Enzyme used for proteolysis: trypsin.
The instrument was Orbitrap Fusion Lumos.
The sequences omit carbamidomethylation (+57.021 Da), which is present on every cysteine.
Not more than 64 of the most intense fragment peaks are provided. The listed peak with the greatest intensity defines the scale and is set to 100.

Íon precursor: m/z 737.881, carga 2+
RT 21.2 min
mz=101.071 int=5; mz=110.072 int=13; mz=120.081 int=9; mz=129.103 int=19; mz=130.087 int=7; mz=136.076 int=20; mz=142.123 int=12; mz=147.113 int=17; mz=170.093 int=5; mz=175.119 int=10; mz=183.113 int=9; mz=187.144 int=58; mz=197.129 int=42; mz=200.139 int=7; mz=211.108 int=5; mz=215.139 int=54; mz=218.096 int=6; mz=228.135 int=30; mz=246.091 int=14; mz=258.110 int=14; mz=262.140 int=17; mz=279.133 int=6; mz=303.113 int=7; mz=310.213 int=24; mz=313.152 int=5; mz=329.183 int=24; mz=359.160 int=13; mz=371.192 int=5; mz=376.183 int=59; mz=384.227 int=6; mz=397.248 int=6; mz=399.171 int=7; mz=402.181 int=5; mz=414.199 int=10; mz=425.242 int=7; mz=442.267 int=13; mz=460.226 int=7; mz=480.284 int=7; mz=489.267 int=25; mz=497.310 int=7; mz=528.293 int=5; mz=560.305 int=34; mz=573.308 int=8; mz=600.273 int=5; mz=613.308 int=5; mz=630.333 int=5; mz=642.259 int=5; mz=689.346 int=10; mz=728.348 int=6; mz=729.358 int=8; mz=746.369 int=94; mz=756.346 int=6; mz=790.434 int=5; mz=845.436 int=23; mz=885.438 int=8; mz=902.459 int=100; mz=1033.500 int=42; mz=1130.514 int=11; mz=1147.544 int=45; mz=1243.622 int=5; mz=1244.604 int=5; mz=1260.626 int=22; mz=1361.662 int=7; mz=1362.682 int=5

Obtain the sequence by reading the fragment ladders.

The precursor at m/z 737.881 with charge 2+ has a neutral mass of 1473.747 Da.

y ions read from the C-terminal end; the starting point is water plus a proton (19.018):
y1 147.113: +128.095 = K
y2 262.140: +115.027 = D
y3 376.183: +114.043 = N
y4 489.267: +113.084 = L/I
y5 560.305: +71.038 = A
y6 689.346: +129.041 = E
y7 746.369: +57.023 = G
y8 845.436: +99.067 = V
y9 902.459: +57.023 = G
y10 1033.500: +131.041 = M
y11 1147.544: +114.044 = N
y12 1260.626: +113.082 = L/I
Delta (MH+ - last y): 214.13 = a gap consistent with L/I + T

b series (read from the N-terminus; start 1.007, a proton):
b2 215.139: +214.132 = a gap consistent with L/I + T
b4 442.267: +227.128 = a gap consistent with A + R, or L/I + N, or Q + V
b5 573.308: +131.041 = M
b6 630.333: +57.025 = G

Result: [gap 214.132]LNMGVGEALNDK, incomplete where a mass is shown. Mass does not tell L from I, so L stands for either.

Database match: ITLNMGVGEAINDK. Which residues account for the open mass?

214.132 = IT (calculated 214.132)
Peptide mass: 1473.750 Da (calculated).

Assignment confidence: confident
Interpreted peaks: y1 = 147.113 | y2 = 262.140 | y3 = 376.183 | y4 = 489.267 | y5 = 560.305 | y6 = 689.346 | y7 = 746.369 | y8 = 845.436 | y9 = 902.459 | y10 = 1033.500 | y11 = 1147.544 | y12 = 1260.626 | b2 = 215.139 | b4 = 442.267 | b5 = 573.308 | b6 = 630.333 | y1-H2O = 129.103 | y1-NH3 = 130.087 | y3-NH3 = 359.160 | y9-NH3 = 885.438 | y11-NH3 = 1130.514 | b2-H2O = 197.129 | b3-H2O = 310.213 | b4-NH3 = 425.242 | b6-NH3 = 613.308 | a2 = 187.144 | internal-LN-CO = 200.139 | internal-NM-CO = 218.096 | internal-LN = 228.135 | internal-NM = 246.091 | internal-GEA = 258.110 | internal-NMG = 303.113 | internal-TLN = 329.183 | internal-GEAI = 371.192 | internal-NMGV = 402.181 | internal-AIND = 414.199 | internal-TLNM = 460.226